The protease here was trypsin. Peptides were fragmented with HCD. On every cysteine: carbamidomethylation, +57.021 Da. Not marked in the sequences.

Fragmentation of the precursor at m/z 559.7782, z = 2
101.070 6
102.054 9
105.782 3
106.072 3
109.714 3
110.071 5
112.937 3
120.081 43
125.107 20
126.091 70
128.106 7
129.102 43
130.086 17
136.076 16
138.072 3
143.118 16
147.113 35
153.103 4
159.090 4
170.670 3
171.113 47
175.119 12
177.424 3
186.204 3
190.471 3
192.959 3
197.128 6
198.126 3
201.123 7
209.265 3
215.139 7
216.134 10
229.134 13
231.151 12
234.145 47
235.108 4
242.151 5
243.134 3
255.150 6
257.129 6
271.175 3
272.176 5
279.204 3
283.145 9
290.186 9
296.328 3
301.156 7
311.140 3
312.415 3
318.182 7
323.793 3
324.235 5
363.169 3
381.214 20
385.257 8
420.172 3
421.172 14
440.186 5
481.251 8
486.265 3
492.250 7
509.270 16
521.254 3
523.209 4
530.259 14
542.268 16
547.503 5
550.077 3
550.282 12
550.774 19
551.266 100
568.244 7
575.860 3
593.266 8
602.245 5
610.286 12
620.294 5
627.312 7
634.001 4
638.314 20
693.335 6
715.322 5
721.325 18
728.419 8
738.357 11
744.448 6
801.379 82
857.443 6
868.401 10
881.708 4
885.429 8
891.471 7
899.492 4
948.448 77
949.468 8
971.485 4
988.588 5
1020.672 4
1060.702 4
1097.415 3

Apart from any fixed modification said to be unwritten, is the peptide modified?
Yes. Present: acetylation on the N-terminus.

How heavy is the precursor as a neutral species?
Using (m/z − 1.00728) × 2, the mass is 1117.542 Da.

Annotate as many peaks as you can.
- 101.070: immonium Q
- 102.054: immonium E
- 120.081: immonium F
- 129.102: y1-H2O
- 130.086: y1-NH3
- 136.076: immonium Y
- 143.118: a1
- 147.113: y1
- 171.113: b1
- 216.134: y2-H2O
- 234.145: y2
- 235.108: FS internal
- 283.145: FY-CO internal
- 290.186: a2
- 301.156: b2-NH3
- 311.140: FY internal
- 318.182: b2
- 363.169: QFS internal
- 381.214: y3
- 421.172: YEQ internal
- 481.251: b3
- 492.250: y4-NH3
- 509.270: y4
- 550.774: parent-H2O^2+
- 551.266: parent-NH3^2+
- 568.244: FYEQ internal
- 593.266: b4-NH3
- 610.286: b4
- 638.314: y5
- 721.325: b5-NH3
- 801.379: y6
- 948.448: y7

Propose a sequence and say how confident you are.
1. (+42.01)-KFYEQFSK: 99%